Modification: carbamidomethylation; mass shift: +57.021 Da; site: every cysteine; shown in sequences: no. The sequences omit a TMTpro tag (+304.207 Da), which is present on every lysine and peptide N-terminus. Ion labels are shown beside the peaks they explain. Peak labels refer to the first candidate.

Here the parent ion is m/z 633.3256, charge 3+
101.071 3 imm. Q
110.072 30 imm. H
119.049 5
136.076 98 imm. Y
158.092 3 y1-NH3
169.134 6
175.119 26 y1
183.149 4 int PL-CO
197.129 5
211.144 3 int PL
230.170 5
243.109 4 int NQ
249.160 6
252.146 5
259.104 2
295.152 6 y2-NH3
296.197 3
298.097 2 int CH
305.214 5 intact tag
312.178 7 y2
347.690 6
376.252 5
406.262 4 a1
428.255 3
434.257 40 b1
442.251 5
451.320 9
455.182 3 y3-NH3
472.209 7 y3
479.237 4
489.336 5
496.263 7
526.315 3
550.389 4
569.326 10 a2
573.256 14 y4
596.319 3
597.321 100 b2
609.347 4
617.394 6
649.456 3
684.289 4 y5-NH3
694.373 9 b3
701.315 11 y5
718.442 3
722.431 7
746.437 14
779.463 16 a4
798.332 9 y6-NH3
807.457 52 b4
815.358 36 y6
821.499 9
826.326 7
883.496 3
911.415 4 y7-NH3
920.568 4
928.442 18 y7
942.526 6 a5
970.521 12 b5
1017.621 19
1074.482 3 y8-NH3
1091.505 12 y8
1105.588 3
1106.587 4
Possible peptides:
  EYPLYINQTCHR 0.99
PTMs: only the fixed ones | Formula: C78[13C]7H129N21[15N]2O24S | Calculated mass: 1896.9477 Da | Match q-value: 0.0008 | Source protein: N-myc-interactor (NMI, Q13287) | Position in protein: 221-232 | Species: Homo sapiens
Likely co-fragmented peptide: AIQEHPVVLLPSHR, charge 3, m/z 634.04; its peaks: b2 (489.34), y4 (496.26), y5 (609.35), b3 (617.39), y6 (722.43), b4 (746.44), y7 (821.50), b5 (883.50), y8 (920.57), y9 (1017.62)

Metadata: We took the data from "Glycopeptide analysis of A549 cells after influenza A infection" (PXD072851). Recorded for this sample: organism: Homo sapiens; influenza A virus; strain: A549; material: cells; fraction: F14. Cleaved with trypsin. The fragments were produced by HCD.